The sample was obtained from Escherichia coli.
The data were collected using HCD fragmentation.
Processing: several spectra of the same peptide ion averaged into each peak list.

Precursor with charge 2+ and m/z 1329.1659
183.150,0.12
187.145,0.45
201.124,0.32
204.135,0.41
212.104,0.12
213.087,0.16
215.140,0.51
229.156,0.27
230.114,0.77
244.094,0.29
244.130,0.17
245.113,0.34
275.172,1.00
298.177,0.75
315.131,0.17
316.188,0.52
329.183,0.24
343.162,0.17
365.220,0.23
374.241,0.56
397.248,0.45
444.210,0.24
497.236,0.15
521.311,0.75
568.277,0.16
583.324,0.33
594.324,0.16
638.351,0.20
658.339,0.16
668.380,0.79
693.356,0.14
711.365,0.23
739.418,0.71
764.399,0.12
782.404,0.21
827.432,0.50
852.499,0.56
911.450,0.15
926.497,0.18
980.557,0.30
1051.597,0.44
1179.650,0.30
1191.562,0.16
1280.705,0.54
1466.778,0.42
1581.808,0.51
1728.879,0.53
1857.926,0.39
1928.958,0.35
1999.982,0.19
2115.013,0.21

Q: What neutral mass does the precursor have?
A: Neutral mass = 2 × (m/z − 1.00728) = 2656.317 Da.

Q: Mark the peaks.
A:
y2 +GK 204.135
y3 +A 275.172
y4 +V 374.241
y5 +F 521.311
y6 +F 668.380
y7 +A 739.418
y8 +L 852.499
y9 +Q 980.557
y10 +A 1051.597
y11 +Q 1179.650
y12 +T 1280.705
y13 +W 1466.778
y14 +D 1581.808
y15 +F 1728.879
y16 +E 1857.926
y17 +A 1928.958
y18 +A 1999.982
y19 +D 2115.013
b2 +TI 215.140
b3 +T 316.188
b6 +VQD 658.339
b11 1191.562
b3-H2O 298.177
b4-H2O 397.248
b7-H2O 711.365
b8-H2O 782.404
b9-H2O 911.450
a2 187.145
int TV 201.124
int TQ-H2O 212.104
int TQ 230.114
int QD 244.094
int QDA 315.131
int TVQ 329.183
int VQD 343.162
int TVQD 444.210

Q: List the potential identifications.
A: TITVQDAAEFDWTQAQLAFFVAGK
Chance of being right: 0.99

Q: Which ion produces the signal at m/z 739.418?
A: m/z 739.418: y7, the last 7 residues (AFFVAGK), charge 1+.

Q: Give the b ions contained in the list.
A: b2, b3, b6 and b11.